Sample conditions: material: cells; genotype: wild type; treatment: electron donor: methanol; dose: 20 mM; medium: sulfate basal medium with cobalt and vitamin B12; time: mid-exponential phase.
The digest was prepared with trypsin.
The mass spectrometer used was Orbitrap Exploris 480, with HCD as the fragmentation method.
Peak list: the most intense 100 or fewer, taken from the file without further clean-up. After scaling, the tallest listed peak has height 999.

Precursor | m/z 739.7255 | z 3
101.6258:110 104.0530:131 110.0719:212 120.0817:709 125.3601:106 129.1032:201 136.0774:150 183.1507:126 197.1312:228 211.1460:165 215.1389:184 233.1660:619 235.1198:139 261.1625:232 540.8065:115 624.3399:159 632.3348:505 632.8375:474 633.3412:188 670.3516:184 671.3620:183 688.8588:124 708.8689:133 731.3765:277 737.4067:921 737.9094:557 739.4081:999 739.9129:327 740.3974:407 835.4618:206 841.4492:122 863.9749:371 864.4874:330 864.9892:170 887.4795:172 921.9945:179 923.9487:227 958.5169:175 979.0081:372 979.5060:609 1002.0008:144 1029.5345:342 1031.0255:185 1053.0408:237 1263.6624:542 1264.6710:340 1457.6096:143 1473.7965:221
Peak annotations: y8 at 887.4795, y9 +A at 958.5169, y10 +A at 1029.5345, y12 +PH at 1263.6624, y12²⁺ at 632.3348, y14 +PL at 1473.7965, y14²⁺ at 737.4067, y16²⁺ +PV at 835.4618, y17²⁺ +G at 863.9749, y19²⁺ +DD at 979.0081, b2 +LF at 261.1625, a2 at 233.1660, int(PL-CO) at 183.1507, int(PL) at 211.1460, int(PH) at 235.1198, imm(H) at 110.0719, imm(F) at 120.0817, y12²⁺ iso1 at 632.8375, y12²⁺ iso2 at 633.3412, y14²⁺ iso1 at 737.9094, y19²⁺ iso1 at 979.5060, y12 iso1 at 1264.6710
Proposed peptide: LFDDGPVPLPHAAGAWIEGVR
ID confidence: fairly confident, 90%
PTMs: none | Formula: C103H153N27O28 | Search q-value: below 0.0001 | Order not shown by the fragments: L1-F2, P6-V7, P8-L9, P10-H11, G14-R21